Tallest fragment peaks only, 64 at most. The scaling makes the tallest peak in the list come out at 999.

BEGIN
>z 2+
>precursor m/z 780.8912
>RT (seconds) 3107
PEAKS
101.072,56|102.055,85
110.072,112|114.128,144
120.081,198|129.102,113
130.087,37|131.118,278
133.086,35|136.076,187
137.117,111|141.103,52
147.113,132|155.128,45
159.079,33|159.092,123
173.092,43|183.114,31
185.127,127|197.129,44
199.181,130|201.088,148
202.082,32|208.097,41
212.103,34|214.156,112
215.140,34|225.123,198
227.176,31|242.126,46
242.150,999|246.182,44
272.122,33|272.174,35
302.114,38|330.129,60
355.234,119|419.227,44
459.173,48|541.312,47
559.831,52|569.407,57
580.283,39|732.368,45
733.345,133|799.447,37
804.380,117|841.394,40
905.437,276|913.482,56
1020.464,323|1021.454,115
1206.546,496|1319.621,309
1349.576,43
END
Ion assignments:
* 185.13 = y1
* 419.23 = y3
* 733.35 = y6
* 804.38 = y7
* 905.44 = y8
* 1020.46 = y9
* 1206.55 = y10
* 1319.62 = y11
* 242.15 = b2
* 355.23 = b3
* 541.31 = b4
* 225.12 = b2-NH3
* 214.16 = a2
* 173.09 = int. TA
* 302.11 = int. WD
* 101.07 = Q immonium
* 102.06 = E immonium
* 120.08 = F immonium
* 159.09 = W immonium
Proposed peptide: LQIWDTAGQESFR[+10.0083]
Confidence in the match: 0.99
Mods: a heavy SILAC label on R13
Precursor error: +4.5 ppm
Precursor neutral mass: 1559.768 Da

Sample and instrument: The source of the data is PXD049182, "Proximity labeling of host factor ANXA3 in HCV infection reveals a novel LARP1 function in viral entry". Enzyme: trypsin. Spectra were acquired by HCD fragmentation; the instrument was Q Exactive.